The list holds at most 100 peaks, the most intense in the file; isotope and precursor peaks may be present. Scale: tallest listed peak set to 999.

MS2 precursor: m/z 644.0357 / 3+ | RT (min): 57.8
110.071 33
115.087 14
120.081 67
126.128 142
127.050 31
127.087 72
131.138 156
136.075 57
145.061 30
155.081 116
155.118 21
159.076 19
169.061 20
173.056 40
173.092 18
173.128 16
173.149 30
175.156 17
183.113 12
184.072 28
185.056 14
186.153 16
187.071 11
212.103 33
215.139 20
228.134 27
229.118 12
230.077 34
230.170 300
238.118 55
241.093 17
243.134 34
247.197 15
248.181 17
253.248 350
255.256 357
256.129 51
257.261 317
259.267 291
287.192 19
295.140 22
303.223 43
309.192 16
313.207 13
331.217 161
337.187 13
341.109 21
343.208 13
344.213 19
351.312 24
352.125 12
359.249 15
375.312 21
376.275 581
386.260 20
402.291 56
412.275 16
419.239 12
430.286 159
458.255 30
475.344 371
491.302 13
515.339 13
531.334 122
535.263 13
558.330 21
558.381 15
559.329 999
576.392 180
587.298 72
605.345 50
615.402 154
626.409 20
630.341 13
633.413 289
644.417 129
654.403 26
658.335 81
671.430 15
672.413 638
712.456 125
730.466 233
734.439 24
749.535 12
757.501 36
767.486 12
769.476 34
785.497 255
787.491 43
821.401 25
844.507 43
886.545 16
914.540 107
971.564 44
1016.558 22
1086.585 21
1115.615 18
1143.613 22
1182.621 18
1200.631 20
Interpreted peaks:
376.275  y1
475.344  y2
576.392  y3
633.413  y4
730.466  y5
787.491  y6
844.507  y7
1016.558  y9
331.217  b1
430.286  b2
559.329  b3
672.413  b4
785.497  b5
914.540  b6
971.564  b7
1086.585  b8
1143.613  b9
1200.631  b10
359.249  y1-NH3
558.381  y3-H2O
615.402  y4-H2O
712.456  y5-H2O
769.476  y6-H2O
412.275  b2-H2O
654.403  b4-H2O
767.486  b5-H2O
1182.621  b10-H2O
303.223  a1
402.291  a2
531.334  a3
644.417  a4
757.501  a5
886.545  a6
1115.615  a9
127.087  internal GP-CO
145.061  internal GN[Deamidated]-CO
155.081  internal GP
159.076  internal GT
169.061  internal EG-H2O
173.056  internal GN[Deamidated]
187.071  internal EG
212.103  internal GGP
215.139  internal EI-CO
229.118  internal VE
230.077  internal GN[Deamidated]G
238.118  internal PGT-H2O
243.134  internal EI
256.129  internal PGT
230.170  cleaved tag
126.128  reporter
131.138  reporter
Rank 1: [TMT6plex]-TVEILEGN[Deamidated]GGPGTVK[TMT6plex] - 99%
Calculated monoisotopic mass: 1929.0825 Da
Backbone bonds with an ion: 14 of 14
Protein: ABA-responsive protein ABR18 (Q06930)
Protein positions: 40-54
Species: Pisum sativum
Observed mass: 1929.085 Da

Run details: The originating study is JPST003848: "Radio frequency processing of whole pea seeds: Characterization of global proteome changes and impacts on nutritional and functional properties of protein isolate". The sample was sourced from Lathyrus oleraceus subsp. oleraceus. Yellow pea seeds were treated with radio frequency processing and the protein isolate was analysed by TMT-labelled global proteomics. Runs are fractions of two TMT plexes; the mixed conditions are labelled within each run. Recorded for this sample: material: seed protein isolate. Protein cleavage by trypsin. The mass spectrometer was Q Exactive.